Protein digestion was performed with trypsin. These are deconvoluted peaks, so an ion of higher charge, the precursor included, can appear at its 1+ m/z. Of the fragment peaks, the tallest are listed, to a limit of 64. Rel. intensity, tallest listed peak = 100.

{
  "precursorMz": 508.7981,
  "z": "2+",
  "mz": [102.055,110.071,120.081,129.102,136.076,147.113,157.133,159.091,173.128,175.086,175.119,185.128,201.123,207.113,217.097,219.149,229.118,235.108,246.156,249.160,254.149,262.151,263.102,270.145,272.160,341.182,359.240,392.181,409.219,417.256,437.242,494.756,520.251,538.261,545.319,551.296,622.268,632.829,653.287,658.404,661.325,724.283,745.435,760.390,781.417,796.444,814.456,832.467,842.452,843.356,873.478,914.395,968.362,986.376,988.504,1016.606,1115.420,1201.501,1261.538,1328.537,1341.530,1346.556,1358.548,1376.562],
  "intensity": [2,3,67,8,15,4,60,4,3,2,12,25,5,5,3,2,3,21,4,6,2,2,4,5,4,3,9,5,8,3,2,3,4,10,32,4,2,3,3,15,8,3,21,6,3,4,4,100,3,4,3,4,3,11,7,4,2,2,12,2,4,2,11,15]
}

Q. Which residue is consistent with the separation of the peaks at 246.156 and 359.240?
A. With a residue mass of 113.084, leucine or isoleucine (L/I) matches the gap of 113.084.

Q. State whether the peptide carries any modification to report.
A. Nope.

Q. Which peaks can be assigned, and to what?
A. [(157.133, "a2"), (159.091, "immonium W"), (173.128, "int LS-CO"), (175.119, "y1"), (185.128, "b2"), (201.123, "int LS"), (246.156, "y2"), (254.149, "b3-H2O"), (272.160, "b3"), (341.182, "b4-H2O"), (359.240, "y3"), (545.319, "y4"), (658.404, "y5"), (745.435, "y6"), (814.456, "y7-H2O"), (832.467, "y7")]

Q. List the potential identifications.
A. ALSSLWLAR (99%)